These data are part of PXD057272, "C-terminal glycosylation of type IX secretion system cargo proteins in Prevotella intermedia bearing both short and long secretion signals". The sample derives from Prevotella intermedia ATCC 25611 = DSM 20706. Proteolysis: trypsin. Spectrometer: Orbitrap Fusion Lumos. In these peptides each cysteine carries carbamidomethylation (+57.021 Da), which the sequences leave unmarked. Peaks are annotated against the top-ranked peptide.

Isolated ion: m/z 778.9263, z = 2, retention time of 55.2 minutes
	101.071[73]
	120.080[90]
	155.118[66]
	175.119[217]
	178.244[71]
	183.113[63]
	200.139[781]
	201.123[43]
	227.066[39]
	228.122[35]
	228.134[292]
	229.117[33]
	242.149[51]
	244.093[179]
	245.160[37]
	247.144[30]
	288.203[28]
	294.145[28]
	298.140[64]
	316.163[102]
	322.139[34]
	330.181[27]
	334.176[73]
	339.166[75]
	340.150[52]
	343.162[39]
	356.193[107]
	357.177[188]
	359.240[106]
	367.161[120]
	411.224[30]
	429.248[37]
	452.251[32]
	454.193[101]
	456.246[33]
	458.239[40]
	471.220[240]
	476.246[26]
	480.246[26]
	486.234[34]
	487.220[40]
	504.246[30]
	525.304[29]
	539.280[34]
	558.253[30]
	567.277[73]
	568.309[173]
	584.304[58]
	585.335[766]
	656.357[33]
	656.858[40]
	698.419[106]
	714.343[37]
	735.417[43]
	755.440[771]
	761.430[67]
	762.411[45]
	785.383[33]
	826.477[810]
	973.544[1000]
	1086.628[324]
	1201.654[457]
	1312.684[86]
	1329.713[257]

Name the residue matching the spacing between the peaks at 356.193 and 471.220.
Between the peaks lies a gap of 115.027, matching aspartate (D), for which the residue mass is 115.027.

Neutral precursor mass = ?
1555.838 Da, the result of (m/z minus 1.00728) times 2.

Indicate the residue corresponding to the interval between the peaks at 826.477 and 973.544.
The residue mass of phenylalanine (F) is 147.068, which matches the gap of 147.067.

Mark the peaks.
175.12 y1 | 288.20 y2 | 359.24 y3 | 585.34 y5 | 698.42 y6 | 755.44 y7 | 826.48 y8 | 973.54 y9 | 1086.63 y10 | 1201.65 y11 | 1329.71 y12 | 228.13 b2 | 356.19 b3 | 471.22 b4 | 584.30 b5 | 568.31 y5-NH3 | 1312.68 y12-NH3 | 656.36 y12-H2O 2+ | 339.17 b3-NH3 | 454.19 b4-NH3 | 567.28 b5-NH3 | 714.34 b6-NH3 | 785.38 b7-NH3 | 200.14 a2 | 201.12 internal-DL-CO | 229.12 internal-DL | 242.15 internal-IQ | 244.09 internal-QD | 298.14 internal-PEA | 357.18 internal-IQD | 411.22 internal-IPEA | 504.25 internal-QDLF | 101.07 immonium Q | 120.08 immonium F | 656.86 y12-H2O 2+ isotope

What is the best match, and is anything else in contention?
NIQDLFAGIPEALR
Confidence: 99%

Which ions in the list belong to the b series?
b2, b3, b4 and b5.

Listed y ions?
y1, y2, y3, y5, y6, y7, y8, y9, y10, y11 and y12.